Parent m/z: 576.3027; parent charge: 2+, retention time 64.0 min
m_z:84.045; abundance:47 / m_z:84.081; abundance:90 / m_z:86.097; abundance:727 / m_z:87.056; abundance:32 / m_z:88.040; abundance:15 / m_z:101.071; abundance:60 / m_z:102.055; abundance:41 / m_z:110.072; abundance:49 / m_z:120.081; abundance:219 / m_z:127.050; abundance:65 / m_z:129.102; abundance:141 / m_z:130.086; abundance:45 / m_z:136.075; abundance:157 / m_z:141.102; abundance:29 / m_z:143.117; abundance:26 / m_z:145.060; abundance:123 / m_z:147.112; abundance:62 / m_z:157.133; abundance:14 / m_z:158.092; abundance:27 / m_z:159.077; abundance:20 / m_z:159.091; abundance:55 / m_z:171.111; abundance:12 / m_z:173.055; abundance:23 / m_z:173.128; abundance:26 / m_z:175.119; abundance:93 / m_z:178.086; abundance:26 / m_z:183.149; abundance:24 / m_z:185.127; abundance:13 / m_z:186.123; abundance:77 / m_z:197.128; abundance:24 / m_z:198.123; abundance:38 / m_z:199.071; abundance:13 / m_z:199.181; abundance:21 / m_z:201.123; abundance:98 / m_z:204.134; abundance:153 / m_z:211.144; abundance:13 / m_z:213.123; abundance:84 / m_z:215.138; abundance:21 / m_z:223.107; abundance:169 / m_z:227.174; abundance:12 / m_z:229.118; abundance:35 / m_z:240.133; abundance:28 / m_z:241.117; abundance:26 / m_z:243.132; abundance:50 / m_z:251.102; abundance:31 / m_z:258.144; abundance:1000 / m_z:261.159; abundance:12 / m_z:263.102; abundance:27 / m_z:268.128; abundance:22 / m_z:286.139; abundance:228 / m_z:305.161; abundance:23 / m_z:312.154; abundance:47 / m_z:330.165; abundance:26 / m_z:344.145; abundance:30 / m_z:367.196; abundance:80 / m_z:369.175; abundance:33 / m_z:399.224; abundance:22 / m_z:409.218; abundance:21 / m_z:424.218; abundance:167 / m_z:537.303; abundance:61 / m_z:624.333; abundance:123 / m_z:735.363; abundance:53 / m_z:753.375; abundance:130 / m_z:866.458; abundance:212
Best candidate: (cam)-DLLESLGYGK
Assignment confidence: moderate, 65%
Alternatives: D(cam)LLESLGYGK [very low, 25%]
These differ only in where the modification sits.
Protein match: 40S ribosomal protein S17 (PTTT1_LOCUS51607, A0A8J9X8E5) | Taxon: Phaeodactylum tricornutum | Observed mass: 1150.591 Da
Fragment annotation (first sequence):
m/z 258.14: a2
m/z 86.10: imm L/I
m/z 286.14: b2
m/z 866.46: y8
m/z 424.22: y4
m/z 136.08: imm Y
m/z 204.13: y2
m/z 129.10: y1-H2O
m/z 753.38: y7
m/z 624.33: y6
m/z 145.06: a1
m/z 201.12: internal SL
m/z 84.08: imm K-NH3
m/z 367.20: y3
m/z 186.12: y2-H2O
m/z 147.11: y1
m/z 537.30: y5
m/z 735.36: y7-H2O
m/z 243.13: internal LE
m/z 84.05: imm E-H2O
m/z 312.15: internal LES-H2O
m/z 130.09: y1-NH3
m/z 102.06: imm E
m/z 173.13: internal SL-CO
m/z 330.17: internal LES
m/z 143.12: internal LG-CO
m/z 173.06: b1
m/z 399.22: b3
m/z 268.13: b2-H2O
m/z 215.14: internal LE-CO
m/z 199.18: internal LL-CO
m/z 88.04: imm D
m/z 227.17: internal LL
m/z 171.11: internal LG

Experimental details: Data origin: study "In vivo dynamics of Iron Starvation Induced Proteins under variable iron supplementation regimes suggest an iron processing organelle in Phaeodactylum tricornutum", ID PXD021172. The sample derives from Phaeodactylum tricornutum. Protein digestion was performed with trypsin. Mass spectrometer used: Q Exactive Plus.